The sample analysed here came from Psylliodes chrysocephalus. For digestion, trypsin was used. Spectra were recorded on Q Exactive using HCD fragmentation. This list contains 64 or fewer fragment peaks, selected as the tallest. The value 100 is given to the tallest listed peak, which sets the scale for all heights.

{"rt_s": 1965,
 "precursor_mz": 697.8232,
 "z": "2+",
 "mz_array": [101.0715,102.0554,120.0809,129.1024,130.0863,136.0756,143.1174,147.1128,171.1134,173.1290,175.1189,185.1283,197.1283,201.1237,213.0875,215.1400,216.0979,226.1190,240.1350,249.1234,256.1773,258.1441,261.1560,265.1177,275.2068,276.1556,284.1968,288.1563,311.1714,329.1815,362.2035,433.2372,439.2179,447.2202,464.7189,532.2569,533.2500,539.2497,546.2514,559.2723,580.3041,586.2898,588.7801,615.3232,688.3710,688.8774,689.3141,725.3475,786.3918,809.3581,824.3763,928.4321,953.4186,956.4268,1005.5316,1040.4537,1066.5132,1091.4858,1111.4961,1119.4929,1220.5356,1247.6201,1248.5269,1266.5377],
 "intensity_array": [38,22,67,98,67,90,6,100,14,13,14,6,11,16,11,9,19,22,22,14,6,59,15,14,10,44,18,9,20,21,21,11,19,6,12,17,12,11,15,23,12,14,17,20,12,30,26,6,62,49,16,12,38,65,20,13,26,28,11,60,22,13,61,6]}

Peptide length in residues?
It contains 10 residues.

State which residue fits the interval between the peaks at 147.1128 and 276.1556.
Spacing 129.0428 -> glutamate (E), residue mass 129.0426.

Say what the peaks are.
- y1, 147.1128
- y1-H2O, 129.1024
- Y immonium, 136.0756
- F immonium, 120.0809
- y1-NH3, 130.0863
- b7, 956.4268
- b9, 1248.5269
- b8, 1119.4929
- y2-H2O, 258.1441
- b6, 809.3581
- y2, 276.1556
- prec-NH3^2, 689.3141
- a9, 1220.5356
- E immonium, 102.0554
- y3, 439.2179
- y4, 586.2898
- b4, 533.2500
- a7, 928.4321

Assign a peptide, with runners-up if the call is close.
FNDRFEFYEK
Match confidence: 99%

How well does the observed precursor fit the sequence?
Calculated m/z 697.8224 implies an error of +1.1 ppm.

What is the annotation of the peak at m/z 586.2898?
At m/z 586.2898 the ion is y4, which denotes the last 4 residues (FYEK), charge 1+.

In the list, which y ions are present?
y1, y2, y3 and y4.

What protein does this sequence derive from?
Ubiquitin carboxyl-terminal hydrolase 7 (PSYICH_LOCUS1985, A0A9P0CJ07), residues 437 to 446.